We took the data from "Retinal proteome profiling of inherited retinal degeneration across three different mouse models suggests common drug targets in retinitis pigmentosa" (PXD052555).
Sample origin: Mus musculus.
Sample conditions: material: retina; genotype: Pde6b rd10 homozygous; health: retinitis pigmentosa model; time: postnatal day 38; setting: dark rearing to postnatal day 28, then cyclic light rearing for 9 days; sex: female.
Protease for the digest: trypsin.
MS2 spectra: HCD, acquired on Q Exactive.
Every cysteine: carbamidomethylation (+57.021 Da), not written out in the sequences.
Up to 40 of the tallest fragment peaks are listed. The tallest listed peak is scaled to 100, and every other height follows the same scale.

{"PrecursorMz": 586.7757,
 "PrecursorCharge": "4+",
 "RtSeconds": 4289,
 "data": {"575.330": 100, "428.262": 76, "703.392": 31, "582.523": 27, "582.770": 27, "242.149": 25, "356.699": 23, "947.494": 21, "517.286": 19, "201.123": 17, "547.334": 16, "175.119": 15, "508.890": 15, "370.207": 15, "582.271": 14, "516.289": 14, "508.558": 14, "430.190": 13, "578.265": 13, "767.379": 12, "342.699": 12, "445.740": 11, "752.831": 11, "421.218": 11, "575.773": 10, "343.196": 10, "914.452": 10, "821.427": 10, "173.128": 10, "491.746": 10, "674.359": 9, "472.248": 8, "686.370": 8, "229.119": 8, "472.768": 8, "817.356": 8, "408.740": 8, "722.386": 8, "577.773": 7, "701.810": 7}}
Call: RLTGFHETSNINDFSAGVANR with a potassium ion in place of a proton (+37.956 Da) (unlocalised), probability 40%
Neutral mass: 2343.074 Da
Annotated peaks:
m/z 175.119: y1
m/z 356.699: b6^2+
m/z 421.218: b7^2+
m/z 428.262: b4
m/z 508.558: b13^3+
m/z 508.890: b13^3+ iso1
m/z 516.289: y5
m/z 547.334: a5
m/z 575.330: b5
m/z 582.271: precursor-H2O^4+
m/z 582.523: precursor-NH3^4+
m/z 582.770: precursor-NH3^4+ iso1
m/z 674.359: y7
m/z 701.810: y13^2+
m/z 821.427: y8